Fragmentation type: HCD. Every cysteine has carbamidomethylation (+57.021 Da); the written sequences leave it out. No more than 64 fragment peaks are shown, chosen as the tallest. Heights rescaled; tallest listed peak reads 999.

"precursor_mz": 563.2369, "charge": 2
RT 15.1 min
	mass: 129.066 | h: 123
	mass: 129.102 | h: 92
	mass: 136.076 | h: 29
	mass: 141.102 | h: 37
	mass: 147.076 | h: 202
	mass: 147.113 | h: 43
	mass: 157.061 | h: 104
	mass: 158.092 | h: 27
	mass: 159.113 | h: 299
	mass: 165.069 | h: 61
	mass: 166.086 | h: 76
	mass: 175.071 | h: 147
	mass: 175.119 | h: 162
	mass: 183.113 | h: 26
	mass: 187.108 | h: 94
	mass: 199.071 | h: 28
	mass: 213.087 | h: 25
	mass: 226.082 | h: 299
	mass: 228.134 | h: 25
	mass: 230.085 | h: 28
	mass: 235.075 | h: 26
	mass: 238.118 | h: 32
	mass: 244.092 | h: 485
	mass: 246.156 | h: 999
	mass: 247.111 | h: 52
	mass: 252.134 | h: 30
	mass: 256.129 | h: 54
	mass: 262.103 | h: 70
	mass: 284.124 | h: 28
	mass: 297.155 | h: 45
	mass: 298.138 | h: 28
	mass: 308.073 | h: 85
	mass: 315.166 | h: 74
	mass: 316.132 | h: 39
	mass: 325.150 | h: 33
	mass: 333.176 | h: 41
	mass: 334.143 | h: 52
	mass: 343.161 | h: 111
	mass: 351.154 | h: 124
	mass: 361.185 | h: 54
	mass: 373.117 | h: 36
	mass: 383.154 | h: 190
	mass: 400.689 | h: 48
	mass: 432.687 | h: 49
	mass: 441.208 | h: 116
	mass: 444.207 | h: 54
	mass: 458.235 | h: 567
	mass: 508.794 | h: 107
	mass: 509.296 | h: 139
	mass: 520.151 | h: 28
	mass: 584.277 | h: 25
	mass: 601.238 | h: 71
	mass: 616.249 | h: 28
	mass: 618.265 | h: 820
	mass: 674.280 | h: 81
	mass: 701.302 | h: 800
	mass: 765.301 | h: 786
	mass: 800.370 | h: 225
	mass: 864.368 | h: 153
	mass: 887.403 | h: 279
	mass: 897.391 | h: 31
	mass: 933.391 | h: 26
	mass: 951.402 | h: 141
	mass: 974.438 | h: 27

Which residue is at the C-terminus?
Residue: arginine (R).

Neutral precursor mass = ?
Mass (neutral) 1124.459 Da, computed as (m/z − 1.00728) × 2.

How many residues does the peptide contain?
Peptide length = 10 residues.

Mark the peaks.
175.119: y1 +R
246.156: y2 +A
361.185: y3 +D
458.235: y4 +P
618.265: y5 +C
383.154: y6^2 +M(+15.99)
864.368: y7 +V
432.687: y7^2
951.402: y8 +S
175.071: b2 +SS
262.103: b3 +S
158.092: y1-17
441.208: y4-17
601.238: y5-17
701.302: y6-64
351.154: y6-64^2
800.370: y7-64
400.689: y7-64^2
887.403: y8-64
933.391: y8-18
974.438: y9-64
157.061: b2-18
244.092: b3-18
343.161: b4-18
444.207: b5-64
147.076: a2
159.113: int SV-28
187.108: int SV
213.087: int PD
247.111: int VM(+15.99)
284.124: int PDA
308.073: int M(+15.99)C
316.132: int SVM(+15.99)-18
334.143: int SVM(+15.99)
373.117: int CPD
520.151: int M(+15.99)CPD

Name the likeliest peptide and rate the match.
SSSVM(+15.99)CPDAR
Est. probability: 99%